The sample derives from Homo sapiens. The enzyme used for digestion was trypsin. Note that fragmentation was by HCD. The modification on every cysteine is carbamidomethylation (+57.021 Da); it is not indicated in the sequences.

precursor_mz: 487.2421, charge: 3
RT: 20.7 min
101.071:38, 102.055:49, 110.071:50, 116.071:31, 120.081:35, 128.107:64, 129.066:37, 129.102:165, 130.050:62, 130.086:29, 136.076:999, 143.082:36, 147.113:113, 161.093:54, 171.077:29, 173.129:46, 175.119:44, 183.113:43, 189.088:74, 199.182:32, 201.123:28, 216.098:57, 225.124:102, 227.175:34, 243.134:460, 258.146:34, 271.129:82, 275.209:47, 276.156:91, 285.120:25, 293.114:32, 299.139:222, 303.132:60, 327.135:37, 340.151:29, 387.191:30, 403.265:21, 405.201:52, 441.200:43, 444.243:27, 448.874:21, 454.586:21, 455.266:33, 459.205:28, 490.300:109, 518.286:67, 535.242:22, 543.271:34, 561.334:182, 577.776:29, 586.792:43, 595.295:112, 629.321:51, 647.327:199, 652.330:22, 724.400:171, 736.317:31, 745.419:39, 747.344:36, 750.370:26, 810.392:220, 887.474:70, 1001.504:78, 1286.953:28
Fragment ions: y(1) +K 147.113; y(2) +K 275.209; y(3) +Q 403.265; y(4) +S 490.300; y(5) +A 561.334; y(6) +Y 724.400; y(7) +Y 887.474; y(7) 2+ 444.243; y(8) +N 1001.504; y(10) 2+ +ST 595.295; b(2) +[Acetyl]-DI 271.129; b(4) +ST 459.205; b(6) +NY 736.317; y(1)-H2O 129.102; y(1)-NH3 130.086; y(9)-NH3 2+ 543.271; y(10)-NH3 2+ 586.792; b(3)-H2O 340.151; b(4)-H2O 441.200; a(1) 130.050; a(2) 243.134; int. ST-CO 161.093; int. ST-H2O 171.077; int. IS-CO 173.129; int. IS-H2O 183.113; int. ST 189.088; int. IS 201.123; int. TN 216.098; int. STN-H2O 285.120; int. YY-CO 299.139; int. STN 303.132; int. YY 327.135; immonium Q 101.071; immonium Y 136.076
Hits: {"[Acetyl]-DISTNYYASQKK": "confident"}
Modifications: acetylation on the N-terminus
Chemical formula: C64H98N16O23
Share of listed intensity explained: 70%
Precursor neutral mass: 1458.704 Da
Stretches of unproven order: D1-I2, S3-T4